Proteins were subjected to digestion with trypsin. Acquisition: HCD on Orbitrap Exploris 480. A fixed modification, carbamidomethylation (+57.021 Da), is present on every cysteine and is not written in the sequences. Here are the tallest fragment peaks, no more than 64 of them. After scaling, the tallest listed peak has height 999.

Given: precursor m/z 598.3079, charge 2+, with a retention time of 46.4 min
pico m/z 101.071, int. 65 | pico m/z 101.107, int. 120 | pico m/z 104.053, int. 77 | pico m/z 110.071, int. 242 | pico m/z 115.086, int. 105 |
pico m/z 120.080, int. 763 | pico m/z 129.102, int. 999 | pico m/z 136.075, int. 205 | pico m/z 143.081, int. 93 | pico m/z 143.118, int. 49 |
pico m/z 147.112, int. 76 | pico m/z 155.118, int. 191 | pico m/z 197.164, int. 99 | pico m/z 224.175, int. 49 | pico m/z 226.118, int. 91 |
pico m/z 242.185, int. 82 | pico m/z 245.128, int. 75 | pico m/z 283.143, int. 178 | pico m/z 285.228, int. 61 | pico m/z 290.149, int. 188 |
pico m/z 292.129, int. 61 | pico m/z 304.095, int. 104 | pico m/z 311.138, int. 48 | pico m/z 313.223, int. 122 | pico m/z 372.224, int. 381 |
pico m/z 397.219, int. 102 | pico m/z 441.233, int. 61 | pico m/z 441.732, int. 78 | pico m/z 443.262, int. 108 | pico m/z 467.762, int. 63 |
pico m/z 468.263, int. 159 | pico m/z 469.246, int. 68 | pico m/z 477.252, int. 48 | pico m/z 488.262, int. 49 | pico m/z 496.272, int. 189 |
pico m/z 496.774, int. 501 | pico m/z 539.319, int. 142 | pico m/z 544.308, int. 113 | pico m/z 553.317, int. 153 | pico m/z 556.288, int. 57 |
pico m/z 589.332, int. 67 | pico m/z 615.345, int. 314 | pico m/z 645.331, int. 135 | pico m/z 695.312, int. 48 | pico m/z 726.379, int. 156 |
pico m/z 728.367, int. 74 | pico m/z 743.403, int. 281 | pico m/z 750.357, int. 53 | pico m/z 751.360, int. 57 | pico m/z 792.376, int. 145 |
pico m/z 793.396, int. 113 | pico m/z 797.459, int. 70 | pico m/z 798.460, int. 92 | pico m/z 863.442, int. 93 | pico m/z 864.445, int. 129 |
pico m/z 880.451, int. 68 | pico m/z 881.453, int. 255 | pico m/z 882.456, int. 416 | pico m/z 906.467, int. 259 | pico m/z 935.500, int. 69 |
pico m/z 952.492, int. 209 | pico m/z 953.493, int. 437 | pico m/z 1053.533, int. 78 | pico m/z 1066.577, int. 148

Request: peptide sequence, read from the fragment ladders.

With m/z 598.3079 and charge 2+, the precursor has a neutral mass of 1194.601 Da.

y series, C-terminal end first, starting from the mass of water plus a proton (19.018):
y1 147.112: +128.094 = K
y3 372.224: +225.112 = tentatively P + Q, order unknown
y4 443.262: +71.038 = A
y5 544.308: +101.046 = T
y6 615.345: +71.037 = A
y7 743.403: +128.058 = Q
y8 906.467: +163.064 = Y
y9 1053.533: +147.066 = F
Last y ion to whole peptide (MH+): 142.08 = perhaps A + A

Reading from the N-terminal end, the b series starts at a proton (1.007):
b2 143.081: +142.074 = perhaps A + A
b3 290.149: +147.068 = F

That gives [142.074]FYQATA[225.112]K; these steps do not settle the rest.

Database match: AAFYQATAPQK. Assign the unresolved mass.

142.074: AA, 142.074 by calculation
225.112: PQ, 225.111 by calculation
Peptide mass: 1194.603 Da (calculated).

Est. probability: 99%
Peak labels:
101.07 immonium Q
101.11 immonium K
115.09 a2
120.08 immonium F
129.10 y1-18
136.08 immonium Y
143.08 b2
147.11 y1
290.15 b3
372.22 y3
443.26 y4
544.31 y5
615.35 y6
726.38 y7-17
743.40 y7
906.47 y8
1053.53 y9
Likely co-fragmented peptide: KIAPEVSAHGIA [z=2] - b2 242.19, b3 313.22, y4 397.22, b5 539.32, y9 880.45